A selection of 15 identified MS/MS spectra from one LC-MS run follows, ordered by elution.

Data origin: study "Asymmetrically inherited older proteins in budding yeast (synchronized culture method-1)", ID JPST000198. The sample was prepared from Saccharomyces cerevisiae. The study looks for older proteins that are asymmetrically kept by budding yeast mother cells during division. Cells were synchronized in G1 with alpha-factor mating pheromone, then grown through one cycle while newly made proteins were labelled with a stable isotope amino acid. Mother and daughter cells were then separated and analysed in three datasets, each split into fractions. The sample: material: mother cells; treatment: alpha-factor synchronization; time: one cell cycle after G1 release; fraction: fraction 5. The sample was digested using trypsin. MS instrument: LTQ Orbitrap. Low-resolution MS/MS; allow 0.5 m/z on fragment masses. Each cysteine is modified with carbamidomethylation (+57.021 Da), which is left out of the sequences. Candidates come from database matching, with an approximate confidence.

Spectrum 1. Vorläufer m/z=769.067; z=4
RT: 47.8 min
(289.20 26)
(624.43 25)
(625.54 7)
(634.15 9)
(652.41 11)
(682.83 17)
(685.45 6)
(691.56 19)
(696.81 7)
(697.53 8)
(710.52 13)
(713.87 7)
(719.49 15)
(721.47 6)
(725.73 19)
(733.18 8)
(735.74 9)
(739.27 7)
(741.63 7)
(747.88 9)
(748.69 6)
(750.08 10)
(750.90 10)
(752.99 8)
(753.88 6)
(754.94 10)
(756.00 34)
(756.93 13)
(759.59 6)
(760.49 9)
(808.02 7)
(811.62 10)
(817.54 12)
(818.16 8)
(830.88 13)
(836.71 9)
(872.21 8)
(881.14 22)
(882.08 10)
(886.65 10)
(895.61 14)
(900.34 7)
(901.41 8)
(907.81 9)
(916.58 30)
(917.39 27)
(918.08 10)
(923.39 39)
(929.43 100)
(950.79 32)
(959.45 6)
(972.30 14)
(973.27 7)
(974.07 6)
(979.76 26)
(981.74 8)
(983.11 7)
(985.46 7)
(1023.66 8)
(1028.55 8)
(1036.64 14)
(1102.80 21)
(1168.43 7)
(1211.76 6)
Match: HSGNQQSMDQEASDHHQQQEFGYDNR
Match confidence: confident, 99%
PTMs: none
Theoretical neutral mass: 3072.2401 Da
Annotation:
m/z 289.20: y2
m/z 624.43: y5
m/z 625.54: y5+i
m/z 652.41: b6
m/z 682.83: b18³⁺
m/z 721.47: b7-H2O
m/z 725.73: b19³⁺
m/z 735.74: y18³⁺
m/z 739.27: b7
m/z 817.54: b21³⁺
m/z 836.71: b22³⁺
m/z 881.14: y14²⁺
m/z 886.65: b16-H2O²⁺
m/z 895.61: b16²⁺
m/z 900.34: y7
m/z 916.58: y15²⁺
m/z 929.43: b24³⁺
m/z 950.79: y24³⁺ or b17-H2O²⁺
m/z 959.45: b17²⁺
m/z 979.76: y25³⁺
m/z 985.46: b9
m/z 1023.66: b18²⁺
m/z 1028.55: y8
m/z 1102.80: y18²⁺
m/z 1211.76: y20²⁺

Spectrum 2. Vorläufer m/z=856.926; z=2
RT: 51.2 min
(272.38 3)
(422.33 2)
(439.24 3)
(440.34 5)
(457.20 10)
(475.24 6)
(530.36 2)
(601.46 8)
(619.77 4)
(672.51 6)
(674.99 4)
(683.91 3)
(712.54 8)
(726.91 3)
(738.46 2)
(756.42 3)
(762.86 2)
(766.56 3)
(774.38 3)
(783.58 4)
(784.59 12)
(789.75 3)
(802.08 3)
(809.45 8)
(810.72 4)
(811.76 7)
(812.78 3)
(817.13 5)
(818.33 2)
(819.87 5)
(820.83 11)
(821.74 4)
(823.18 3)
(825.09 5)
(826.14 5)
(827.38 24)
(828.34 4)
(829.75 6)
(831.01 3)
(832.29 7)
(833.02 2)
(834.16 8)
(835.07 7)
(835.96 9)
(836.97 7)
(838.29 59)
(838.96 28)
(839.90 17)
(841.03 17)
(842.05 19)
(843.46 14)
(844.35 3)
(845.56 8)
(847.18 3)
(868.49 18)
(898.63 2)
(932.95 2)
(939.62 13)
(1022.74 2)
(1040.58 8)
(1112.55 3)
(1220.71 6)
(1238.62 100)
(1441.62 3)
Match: TSGTQPTTAPVAAEEPR
Match confidence: confident, 99%
PTMs: none
Theoretical neutral mass: 1711.8377 Da
Annotation:
m/z 272.38: y2
m/z 457.20: b5-H2O
m/z 475.24: b5
m/z 530.36: y4
m/z 601.46: y5
m/z 672.51: y6
m/z 683.91: y13²⁺
m/z 756.42: b8-H2O
m/z 774.38: b8
m/z 827.38: b9-H2O
m/z 845.56: b9
m/z 868.49: y8
m/z 939.62: y9
m/z 1040.58: y10
m/z 1112.55: b12
m/z 1220.71: y12-H2O
m/z 1238.62: y12
m/z 1441.62: b15

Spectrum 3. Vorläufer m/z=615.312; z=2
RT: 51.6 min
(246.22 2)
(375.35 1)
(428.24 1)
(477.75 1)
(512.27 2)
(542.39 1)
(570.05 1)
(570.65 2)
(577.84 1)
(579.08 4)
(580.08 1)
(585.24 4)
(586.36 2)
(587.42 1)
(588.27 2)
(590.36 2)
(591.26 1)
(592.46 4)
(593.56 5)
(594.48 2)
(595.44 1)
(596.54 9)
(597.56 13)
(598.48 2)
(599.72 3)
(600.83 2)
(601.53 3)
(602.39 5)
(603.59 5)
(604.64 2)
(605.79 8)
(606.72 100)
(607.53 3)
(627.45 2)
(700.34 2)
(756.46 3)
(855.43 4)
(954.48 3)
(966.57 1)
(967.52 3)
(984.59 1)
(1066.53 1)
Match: QFVVEDHEVK
Match confidence: confident, 99%
PTMs: none
Theoretical neutral mass: 1228.6088 Da
Annotation:
m/z 246.22: y2
m/z 512.27: y4
m/z 585.24: b5-H2O
m/z 606.72: p-H2O²⁺
m/z 627.45: y5
m/z 756.46: y6
m/z 954.48: y8
m/z 967.52: b8-NH3

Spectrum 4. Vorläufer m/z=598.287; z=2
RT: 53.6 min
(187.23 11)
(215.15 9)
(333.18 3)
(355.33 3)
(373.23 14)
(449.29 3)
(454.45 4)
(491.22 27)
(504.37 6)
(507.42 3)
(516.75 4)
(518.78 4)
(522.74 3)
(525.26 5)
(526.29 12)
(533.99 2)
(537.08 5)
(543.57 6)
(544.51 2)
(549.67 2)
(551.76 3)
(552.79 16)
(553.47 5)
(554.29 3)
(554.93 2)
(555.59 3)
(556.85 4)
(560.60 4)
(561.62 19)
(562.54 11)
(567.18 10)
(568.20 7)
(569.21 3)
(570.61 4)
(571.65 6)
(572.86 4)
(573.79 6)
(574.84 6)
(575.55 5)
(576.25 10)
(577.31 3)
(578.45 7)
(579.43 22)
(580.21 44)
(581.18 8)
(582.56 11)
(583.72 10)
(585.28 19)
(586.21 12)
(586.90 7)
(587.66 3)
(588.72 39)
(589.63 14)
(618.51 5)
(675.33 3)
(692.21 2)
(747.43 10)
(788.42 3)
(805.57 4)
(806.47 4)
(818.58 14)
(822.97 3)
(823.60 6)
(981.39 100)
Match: TIYAENMPEK
Match confidence: confident, 99%
PTMs: none
Theoretical neutral mass: 1194.5591 Da
Annotation:
m/z 187.23: a2
m/z 215.15: b2
m/z 355.33: y3-H2O
m/z 373.23: y3
m/z 449.29: b4
m/z 491.22: y8²⁺
m/z 504.37: y4
m/z 578.45: b5
m/z 675.33: b6-NH3
m/z 747.43: y6
m/z 818.58: y7
m/z 823.60: b7
m/z 981.39: y8

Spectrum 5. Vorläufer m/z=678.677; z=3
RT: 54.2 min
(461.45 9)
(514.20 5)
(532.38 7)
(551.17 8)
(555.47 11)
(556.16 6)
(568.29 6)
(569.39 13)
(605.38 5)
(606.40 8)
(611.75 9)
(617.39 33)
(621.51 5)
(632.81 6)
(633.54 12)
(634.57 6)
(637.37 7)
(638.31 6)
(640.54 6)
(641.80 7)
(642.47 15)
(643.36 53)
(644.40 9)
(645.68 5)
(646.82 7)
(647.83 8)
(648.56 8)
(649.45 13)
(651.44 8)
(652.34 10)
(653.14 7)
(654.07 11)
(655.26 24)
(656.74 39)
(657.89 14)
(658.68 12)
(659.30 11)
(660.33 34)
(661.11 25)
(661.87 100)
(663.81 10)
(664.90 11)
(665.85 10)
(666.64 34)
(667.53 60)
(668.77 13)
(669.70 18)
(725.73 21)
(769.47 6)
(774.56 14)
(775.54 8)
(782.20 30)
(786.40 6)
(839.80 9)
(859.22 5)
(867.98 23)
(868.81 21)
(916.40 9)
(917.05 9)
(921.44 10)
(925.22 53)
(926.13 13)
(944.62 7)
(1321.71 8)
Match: ANNGDIKPDSTFIEEQKK
Match confidence: confident, 99%
PTMs: none
Theoretical neutral mass: 2033.0065 Da
Annotation:
m/z 514.20: y4-H2O
m/z 555.47: y9²⁺
m/z 652.34: y11-H2O²⁺
m/z 725.73: y12²⁺
m/z 782.20: y13²⁺
m/z 839.80: y14²⁺
m/z 867.98: y15²⁺
m/z 921.44: y7
m/z 925.22: b9 or y16²⁺
m/z 944.62: b17²⁺

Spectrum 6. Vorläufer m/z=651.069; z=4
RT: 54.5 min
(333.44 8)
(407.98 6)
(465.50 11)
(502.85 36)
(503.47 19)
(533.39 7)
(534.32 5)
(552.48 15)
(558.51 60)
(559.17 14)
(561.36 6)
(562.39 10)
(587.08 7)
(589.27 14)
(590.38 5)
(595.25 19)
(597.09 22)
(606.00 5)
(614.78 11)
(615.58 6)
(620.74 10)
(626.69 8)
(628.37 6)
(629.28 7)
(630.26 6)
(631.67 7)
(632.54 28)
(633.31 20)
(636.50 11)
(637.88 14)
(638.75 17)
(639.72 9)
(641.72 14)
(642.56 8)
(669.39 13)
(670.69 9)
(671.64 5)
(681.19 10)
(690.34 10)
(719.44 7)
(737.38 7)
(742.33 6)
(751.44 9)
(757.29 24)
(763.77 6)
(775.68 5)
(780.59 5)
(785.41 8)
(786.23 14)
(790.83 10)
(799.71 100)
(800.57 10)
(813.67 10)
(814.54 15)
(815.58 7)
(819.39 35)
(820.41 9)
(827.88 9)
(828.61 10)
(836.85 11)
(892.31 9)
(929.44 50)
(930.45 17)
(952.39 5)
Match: REYLHDDSRPVNDGKEELDSVK
Match confidence: confident, 99%
PTMs: none
Theoretical neutral mass: 2600.2467 Da
Annotation:
m/z 333.44: y3
m/z 502.85: y9²⁺
m/z 558.51: y15³⁺
m/z 561.36: y5
m/z 562.39: b4
m/z 595.25: b15³⁺
m/z 690.34: y6
m/z 757.29: b19³⁺
m/z 799.71: b13²⁺
m/z 814.54: b6
m/z 815.58: b6+i
m/z 819.39: y7
m/z 820.41: y7+i
m/z 836.85: y15²⁺
m/z 892.31: b15²⁺
m/z 929.44: b7
m/z 930.45: b7+i

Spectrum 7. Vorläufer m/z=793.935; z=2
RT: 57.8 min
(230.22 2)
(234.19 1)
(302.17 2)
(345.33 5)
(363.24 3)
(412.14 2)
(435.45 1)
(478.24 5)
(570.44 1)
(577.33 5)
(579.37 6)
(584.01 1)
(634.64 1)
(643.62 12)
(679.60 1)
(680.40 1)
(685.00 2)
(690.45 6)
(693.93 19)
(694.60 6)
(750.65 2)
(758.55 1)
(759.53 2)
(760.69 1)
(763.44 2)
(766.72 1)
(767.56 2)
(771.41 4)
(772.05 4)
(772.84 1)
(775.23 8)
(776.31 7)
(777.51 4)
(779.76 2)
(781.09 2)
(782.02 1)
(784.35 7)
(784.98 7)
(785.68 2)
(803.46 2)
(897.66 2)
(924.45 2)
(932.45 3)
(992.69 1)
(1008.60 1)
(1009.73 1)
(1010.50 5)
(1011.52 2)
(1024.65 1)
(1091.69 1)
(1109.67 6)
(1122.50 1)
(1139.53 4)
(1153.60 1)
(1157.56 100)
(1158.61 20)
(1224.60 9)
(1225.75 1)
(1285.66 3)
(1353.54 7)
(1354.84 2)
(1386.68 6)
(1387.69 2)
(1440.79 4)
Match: TVTKPQEIIVDESK
Match confidence: confident, 99%
PTMs: none
Theoretical neutral mass: 1585.8563 Da
Annotation:
m/z 345.33: y3-H2O
m/z 363.24: y3
m/z 478.24: y4
m/z 577.33: y5
m/z 579.37: y10²⁺
m/z 643.62: y11²⁺
m/z 690.45: y6
m/z 693.93: y12²⁺
m/z 784.35: b7
m/z 784.98: p-H2O²⁺
m/z 932.45: y8
m/z 1010.50: b9
m/z 1011.52: b9+i
m/z 1109.67: b10
m/z 1139.53: y10-H2O
m/z 1157.56: y10
m/z 1158.61: y10+i
m/z 1224.60: b11
m/z 1225.75: b11+i
m/z 1285.66: y11
m/z 1353.54: b12
m/z 1386.68: y12
m/z 1387.69: y12+i
m/z 1440.79: b13

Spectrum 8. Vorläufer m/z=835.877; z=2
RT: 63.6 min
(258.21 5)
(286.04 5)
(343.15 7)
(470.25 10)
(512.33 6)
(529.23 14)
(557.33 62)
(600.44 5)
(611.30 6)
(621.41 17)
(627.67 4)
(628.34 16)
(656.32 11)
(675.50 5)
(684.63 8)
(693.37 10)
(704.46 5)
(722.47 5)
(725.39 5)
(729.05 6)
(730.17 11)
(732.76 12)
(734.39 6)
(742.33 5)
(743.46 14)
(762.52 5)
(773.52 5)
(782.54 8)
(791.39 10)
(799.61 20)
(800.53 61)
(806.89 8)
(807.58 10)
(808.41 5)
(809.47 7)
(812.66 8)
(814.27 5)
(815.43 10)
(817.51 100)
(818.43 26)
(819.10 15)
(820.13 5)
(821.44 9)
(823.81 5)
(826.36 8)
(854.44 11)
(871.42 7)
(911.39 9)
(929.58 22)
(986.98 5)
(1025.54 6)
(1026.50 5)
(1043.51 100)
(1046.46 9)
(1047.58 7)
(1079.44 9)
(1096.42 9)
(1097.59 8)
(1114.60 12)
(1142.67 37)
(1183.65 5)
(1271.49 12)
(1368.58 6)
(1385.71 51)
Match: WVNEVNEGSVSCYK
Match confidence: confident, 99%
PTMs: only the fixed ones
Theoretical neutral mass: 1669.7406 Da
Annotation:
m/z 258.21: a2
m/z 470.25: y3
m/z 512.33: b4-NH3
m/z 529.23: b4
m/z 557.33: y4
m/z 600.44: a5
m/z 611.30: b5-NH3
m/z 628.34: b5
m/z 656.32: y5
m/z 693.37: y12²⁺
m/z 742.33: b6
m/z 743.46: y6
m/z 782.54: y7-H2O
m/z 800.53: y7
m/z 854.44: b7-NH3
m/z 871.42: b7
m/z 911.39: b8-NH3 or y8-H2O
m/z 929.58: y8
m/z 1025.54: y9-H2O
m/z 1043.51: y9
m/z 1114.60: b10
m/z 1142.67: y10
m/z 1183.65: b11-H2O
m/z 1271.49: y11
m/z 1368.58: y12-NH3
m/z 1385.71: y12

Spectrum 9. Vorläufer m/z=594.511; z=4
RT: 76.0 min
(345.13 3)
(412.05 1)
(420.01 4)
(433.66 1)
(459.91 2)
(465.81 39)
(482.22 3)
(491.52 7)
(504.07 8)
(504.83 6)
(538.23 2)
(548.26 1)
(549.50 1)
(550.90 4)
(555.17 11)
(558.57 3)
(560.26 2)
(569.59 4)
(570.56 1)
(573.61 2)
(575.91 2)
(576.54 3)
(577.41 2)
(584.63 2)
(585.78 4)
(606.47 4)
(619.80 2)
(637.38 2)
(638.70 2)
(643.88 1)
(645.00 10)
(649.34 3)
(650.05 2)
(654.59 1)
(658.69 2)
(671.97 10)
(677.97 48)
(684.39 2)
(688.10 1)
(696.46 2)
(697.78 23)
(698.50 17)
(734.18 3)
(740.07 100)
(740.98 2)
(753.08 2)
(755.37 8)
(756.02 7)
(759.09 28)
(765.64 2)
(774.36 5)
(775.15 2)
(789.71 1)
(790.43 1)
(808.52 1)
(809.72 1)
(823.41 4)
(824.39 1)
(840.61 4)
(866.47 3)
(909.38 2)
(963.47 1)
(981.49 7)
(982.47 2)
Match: TGWVDHGIDPCESISDHMYR
Match confidence: confident, 99%
PTMs: only the fixed ones
Theoretical neutral mass: 2374.0107 Da
Annotation:
m/z 345.13: b3
m/z 465.81: y11³⁺
m/z 504.07: y12³⁺
m/z 645.00: y16³⁺
m/z 649.34: y10²⁺
m/z 671.97: y17-H2O³⁺ or y17-NH3³⁺
m/z 677.97: y17³⁺
m/z 697.78: y11²⁺
m/z 740.07: y18³⁺
m/z 755.37: y12²⁺
m/z 759.09: y19³⁺
m/z 840.61: y14²⁺
m/z 866.47: b8
m/z 981.49: b9
m/z 982.47: b9+i

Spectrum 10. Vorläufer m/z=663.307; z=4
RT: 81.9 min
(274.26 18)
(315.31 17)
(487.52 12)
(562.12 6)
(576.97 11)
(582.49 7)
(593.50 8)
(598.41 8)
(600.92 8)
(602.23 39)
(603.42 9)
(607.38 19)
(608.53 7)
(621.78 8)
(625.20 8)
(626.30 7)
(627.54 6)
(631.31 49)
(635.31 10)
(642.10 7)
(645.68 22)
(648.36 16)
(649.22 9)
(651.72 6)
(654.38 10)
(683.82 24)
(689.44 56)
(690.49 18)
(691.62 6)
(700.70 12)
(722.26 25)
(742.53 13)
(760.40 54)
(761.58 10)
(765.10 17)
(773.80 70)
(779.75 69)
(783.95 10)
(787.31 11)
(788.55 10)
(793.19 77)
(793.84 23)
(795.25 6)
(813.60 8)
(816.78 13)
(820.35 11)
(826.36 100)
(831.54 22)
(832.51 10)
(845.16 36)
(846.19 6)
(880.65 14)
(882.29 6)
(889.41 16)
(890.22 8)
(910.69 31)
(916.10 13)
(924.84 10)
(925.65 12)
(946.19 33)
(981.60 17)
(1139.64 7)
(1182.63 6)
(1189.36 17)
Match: AKDPHAYISGDIMECMAASDNVVR
Match confidence: confident, 99%
PTMs: only the fixed ones
Theoretical neutral mass: 2649.1985 Da
Annotation:
m/z 274.26: y2
m/z 315.31: b3
m/z 487.52: y4
m/z 562.12: y10²⁺
m/z 602.23: y5
m/z 603.42: y5+i
m/z 631.31: b17³⁺
m/z 635.31: b12²⁺
m/z 689.44: y6
m/z 690.49: y6+i
m/z 700.70: b13²⁺
m/z 722.26: b20³⁺
m/z 742.53: y7-H2O
m/z 760.40: y7
m/z 761.58: y7+i
m/z 765.10: b14²⁺
m/z 779.75: y21³⁺
m/z 793.19: b22³⁺
m/z 813.60: y8-H2O
m/z 826.36: b23³⁺
m/z 831.54: y8
m/z 832.51: y8+i
m/z 845.16: b15²⁺
m/z 910.69: b16²⁺
m/z 925.65: y17-H2O²⁺
m/z 946.19: b17²⁺
m/z 981.60: b18²⁺
m/z 1139.64: b21²⁺
m/z 1189.36: b22²⁺

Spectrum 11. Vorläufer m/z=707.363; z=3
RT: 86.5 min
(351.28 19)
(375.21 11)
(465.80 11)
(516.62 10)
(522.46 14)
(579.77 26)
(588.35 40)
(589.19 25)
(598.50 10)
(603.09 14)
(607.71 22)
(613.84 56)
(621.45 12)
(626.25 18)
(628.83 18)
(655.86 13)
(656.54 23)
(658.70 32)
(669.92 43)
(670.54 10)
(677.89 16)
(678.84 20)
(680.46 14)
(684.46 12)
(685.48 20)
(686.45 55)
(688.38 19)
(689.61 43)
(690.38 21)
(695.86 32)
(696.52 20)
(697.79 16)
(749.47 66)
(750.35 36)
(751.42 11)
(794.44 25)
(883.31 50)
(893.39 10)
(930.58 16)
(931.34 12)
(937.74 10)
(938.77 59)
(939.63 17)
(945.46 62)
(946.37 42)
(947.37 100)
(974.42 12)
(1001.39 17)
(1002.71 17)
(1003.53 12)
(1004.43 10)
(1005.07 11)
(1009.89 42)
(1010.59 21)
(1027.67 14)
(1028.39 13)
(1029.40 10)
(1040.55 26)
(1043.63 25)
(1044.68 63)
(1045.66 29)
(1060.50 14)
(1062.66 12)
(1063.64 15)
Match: LNQNNLIHLDPVPNFEDK
Match confidence: probable, 90%
PTMs: none
Theoretical neutral mass: 2119.0698 Da
Annotation:
m/z 588.35: b10²⁺
m/z 655.86: y11²⁺
m/z 669.92: y17³⁺
m/z 686.45: b12²⁺
m/z 749.47: y6
m/z 750.35: y6+i
m/z 883.31: y15²⁺
m/z 945.46: y8
m/z 946.37: y8+i
m/z 947.37: b8 or y16²⁺
m/z 1060.50: y9 or b9

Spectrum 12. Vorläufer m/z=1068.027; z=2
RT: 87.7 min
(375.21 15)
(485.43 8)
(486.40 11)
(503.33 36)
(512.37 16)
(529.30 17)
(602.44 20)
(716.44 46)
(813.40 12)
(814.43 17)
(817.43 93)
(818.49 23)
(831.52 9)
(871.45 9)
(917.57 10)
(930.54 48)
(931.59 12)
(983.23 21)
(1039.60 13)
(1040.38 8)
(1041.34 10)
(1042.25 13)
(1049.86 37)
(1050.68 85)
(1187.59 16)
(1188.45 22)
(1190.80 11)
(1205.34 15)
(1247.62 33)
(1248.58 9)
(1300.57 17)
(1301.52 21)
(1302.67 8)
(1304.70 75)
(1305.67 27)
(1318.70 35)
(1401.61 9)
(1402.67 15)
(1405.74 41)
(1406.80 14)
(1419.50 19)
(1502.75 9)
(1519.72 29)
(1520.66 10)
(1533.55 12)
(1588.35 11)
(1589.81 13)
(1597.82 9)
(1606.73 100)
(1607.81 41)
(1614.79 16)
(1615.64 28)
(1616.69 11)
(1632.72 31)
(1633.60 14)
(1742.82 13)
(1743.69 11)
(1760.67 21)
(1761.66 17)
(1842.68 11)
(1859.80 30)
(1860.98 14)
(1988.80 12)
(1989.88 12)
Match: GIMNISNTGGEMLTNVQVEK
Match confidence: confident, 99%
PTMs: none
Theoretical neutral mass: 2134.0398 Da
Annotation:
m/z 375.21: y3
m/z 503.33: y4
m/z 512.37: b5-NH3
m/z 529.30: b5
m/z 602.44: y5
m/z 716.44: y6
m/z 813.40: b8-H2O
m/z 814.43: b8-NH3
m/z 817.43: y7
m/z 818.49: y7+i
m/z 831.52: b8
m/z 871.45: b9-NH3
m/z 917.57: y17²⁺
m/z 930.54: y8
m/z 931.59: y8+i
m/z 983.23: y18²⁺
m/z 1039.60: y19²⁺
m/z 1187.59: b12-H2O
m/z 1188.45: b12-NH3
m/z 1190.80: y10
m/z 1205.34: b12
m/z 1247.62: y11
m/z 1248.58: y11+i
m/z 1300.57: b13-H2O
m/z 1301.52: b13-NH3
m/z 1302.67: b13-NH3+i
m/z 1304.70: y12
m/z 1305.67: y12+i
m/z 1318.70: b13
m/z 1401.61: b14-H2O
m/z 1402.67: b14-NH3
m/z 1405.74: y13
m/z 1406.80: y13+i
m/z 1419.50: b14
m/z 1502.75: y14-NH3
m/z 1519.72: y14
m/z 1520.66: y14+i
m/z 1533.55: b15
m/z 1589.81: y15-NH3
m/z 1606.73: y15
m/z 1607.81: y15+i
m/z 1614.79: b16-H2O
m/z 1615.64: b16-NH3
m/z 1616.69: b16-NH3+i
m/z 1632.72: b16
m/z 1633.60: b16+i
m/z 1742.82: b17-H2O
m/z 1743.69: b17-H2O+i
m/z 1760.67: b17
m/z 1761.66: b17+i
m/z 1859.80: b18
m/z 1860.98: b18+i
m/z 1988.80: b19
m/z 1989.88: b19+i

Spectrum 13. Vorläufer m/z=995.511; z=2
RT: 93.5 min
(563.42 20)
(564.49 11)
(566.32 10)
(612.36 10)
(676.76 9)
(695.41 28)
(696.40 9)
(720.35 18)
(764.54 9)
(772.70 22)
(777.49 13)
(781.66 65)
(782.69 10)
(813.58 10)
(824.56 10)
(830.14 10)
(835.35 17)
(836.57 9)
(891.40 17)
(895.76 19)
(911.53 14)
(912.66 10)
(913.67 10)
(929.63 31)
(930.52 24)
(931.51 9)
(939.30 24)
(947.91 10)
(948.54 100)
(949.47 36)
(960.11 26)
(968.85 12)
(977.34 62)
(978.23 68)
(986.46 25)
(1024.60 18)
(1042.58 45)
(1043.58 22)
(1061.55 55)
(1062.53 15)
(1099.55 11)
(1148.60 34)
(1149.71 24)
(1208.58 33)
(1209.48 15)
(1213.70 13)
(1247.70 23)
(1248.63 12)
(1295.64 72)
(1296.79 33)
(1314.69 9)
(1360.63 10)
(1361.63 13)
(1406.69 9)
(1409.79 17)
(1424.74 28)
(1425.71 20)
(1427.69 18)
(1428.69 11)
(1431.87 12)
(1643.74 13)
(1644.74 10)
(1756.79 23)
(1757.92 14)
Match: ISLDHESFLGNTLSEISK
Match confidence: confident, 99%
PTMs: none
Theoretical neutral mass: 1989.0055 Da
Annotation:
m/z 563.42: y5
m/z 566.32: b5
m/z 695.41: b6
m/z 696.40: b6+i
m/z 764.54: b7-H2O
m/z 777.49: y7
m/z 781.66: y14²⁺
m/z 891.40: y8
m/z 895.76: y16²⁺
m/z 911.53: b8-H2O
m/z 912.66: b8-H2O+i
m/z 929.63: b8
m/z 939.30: y17²⁺
m/z 948.54: y9
m/z 949.47: y9+i
m/z 986.46: p-H2O²⁺
m/z 1024.60: b9-H2O
m/z 1042.58: b9
m/z 1043.58: b9+i
m/z 1061.55: y10
m/z 1062.53: y10+i
m/z 1099.55: b10
m/z 1208.58: y11
m/z 1209.48: y11+i
m/z 1213.70: b11
m/z 1295.64: y12
m/z 1296.79: y12+i
m/z 1314.69: b12
m/z 1406.69: y13-H2O
m/z 1409.79: b13-H2O
m/z 1424.74: y13
m/z 1425.71: y13+i
m/z 1427.69: b13
m/z 1428.69: b13+i
m/z 1643.74: b15
m/z 1644.74: b15+i
m/z 1756.79: b16
m/z 1757.92: b16+i

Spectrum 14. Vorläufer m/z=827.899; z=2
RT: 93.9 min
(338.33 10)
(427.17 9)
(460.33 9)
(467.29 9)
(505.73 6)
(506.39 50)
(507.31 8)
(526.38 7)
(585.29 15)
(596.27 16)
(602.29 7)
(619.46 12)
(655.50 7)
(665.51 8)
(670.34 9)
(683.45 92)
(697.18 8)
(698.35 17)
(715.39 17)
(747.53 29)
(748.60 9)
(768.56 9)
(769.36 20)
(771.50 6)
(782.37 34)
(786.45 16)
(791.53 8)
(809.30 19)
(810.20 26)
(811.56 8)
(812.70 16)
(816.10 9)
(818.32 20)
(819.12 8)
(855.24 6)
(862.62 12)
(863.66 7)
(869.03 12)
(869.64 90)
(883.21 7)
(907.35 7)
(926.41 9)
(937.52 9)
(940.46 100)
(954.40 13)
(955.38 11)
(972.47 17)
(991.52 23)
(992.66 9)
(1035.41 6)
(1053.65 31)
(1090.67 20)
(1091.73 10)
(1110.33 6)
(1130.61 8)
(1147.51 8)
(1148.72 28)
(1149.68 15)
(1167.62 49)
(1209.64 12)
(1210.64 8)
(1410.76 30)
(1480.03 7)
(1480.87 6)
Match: IMGWNLASVSEEYR
Match confidence: confident, 99%
PTMs: none
Theoretical neutral mass: 1653.7821 Da
Annotation:
m/z 338.33: y2
m/z 460.33: a4
m/z 467.29: y3
m/z 585.29: b5-NH3
m/z 596.27: y4
m/z 602.29: b5
m/z 683.45: y5
m/z 698.35: b6-NH3
m/z 715.39: b6
m/z 769.36: b7-NH3
m/z 771.50: y13²⁺
m/z 782.37: y6
m/z 786.45: b7
m/z 869.64: y7
m/z 940.46: y8
m/z 972.47: b9
m/z 1035.41: y9-H2O
m/z 1053.65: y9
m/z 1167.62: y10
m/z 1410.76: y12

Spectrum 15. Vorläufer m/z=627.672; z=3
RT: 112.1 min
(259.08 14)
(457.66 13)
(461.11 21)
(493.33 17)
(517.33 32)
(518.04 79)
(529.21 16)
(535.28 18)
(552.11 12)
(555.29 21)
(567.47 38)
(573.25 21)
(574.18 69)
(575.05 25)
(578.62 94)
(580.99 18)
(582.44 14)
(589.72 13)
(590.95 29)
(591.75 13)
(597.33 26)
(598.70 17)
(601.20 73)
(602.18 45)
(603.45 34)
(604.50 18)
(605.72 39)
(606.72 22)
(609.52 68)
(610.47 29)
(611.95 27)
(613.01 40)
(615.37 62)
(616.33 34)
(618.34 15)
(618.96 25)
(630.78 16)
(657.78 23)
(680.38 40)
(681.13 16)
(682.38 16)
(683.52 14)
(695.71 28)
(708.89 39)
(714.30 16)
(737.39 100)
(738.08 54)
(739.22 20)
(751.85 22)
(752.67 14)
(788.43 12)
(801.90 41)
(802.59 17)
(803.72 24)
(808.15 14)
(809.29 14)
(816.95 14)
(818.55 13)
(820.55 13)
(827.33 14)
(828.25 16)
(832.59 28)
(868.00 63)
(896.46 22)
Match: FTAPSVVLVASELYEGAK
Match confidence: probable, 90%
PTMs: none
Theoretical neutral mass: 1879.9931 Da
Annotation:
m/z 493.33: b10²⁺
m/z 567.47: y5
m/z 603.45: b6
m/z 604.50: b6+i
m/z 680.38: y6
m/z 816.95: y16²⁺
m/z 832.59: b16²⁺
m/z 896.46: y8